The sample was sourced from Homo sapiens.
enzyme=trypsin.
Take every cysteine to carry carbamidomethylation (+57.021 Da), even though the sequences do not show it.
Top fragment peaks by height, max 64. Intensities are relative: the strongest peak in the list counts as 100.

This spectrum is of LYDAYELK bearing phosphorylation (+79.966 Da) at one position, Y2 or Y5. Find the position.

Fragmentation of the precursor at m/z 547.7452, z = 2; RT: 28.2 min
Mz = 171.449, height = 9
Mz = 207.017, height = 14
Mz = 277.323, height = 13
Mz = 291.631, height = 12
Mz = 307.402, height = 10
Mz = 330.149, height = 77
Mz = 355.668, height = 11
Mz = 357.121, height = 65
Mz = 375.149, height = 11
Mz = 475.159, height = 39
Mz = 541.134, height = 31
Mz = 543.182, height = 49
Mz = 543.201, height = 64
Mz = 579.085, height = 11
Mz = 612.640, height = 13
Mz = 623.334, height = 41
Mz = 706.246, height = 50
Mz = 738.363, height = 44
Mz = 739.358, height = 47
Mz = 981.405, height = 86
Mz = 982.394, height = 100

Compatible with b2 at 357.121, b4 at 543.182 and y6 at 738.363: Y2. Not compatible: Y5. The location is Y2: LY[+79.9663]DAYELK.

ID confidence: 0.99
Fragment annotation: 623.33 [y5] | 738.36 [y6] | 981.41 [y7] | 357.12 [b2] | 543.18 [b4] | 706.25 [b5]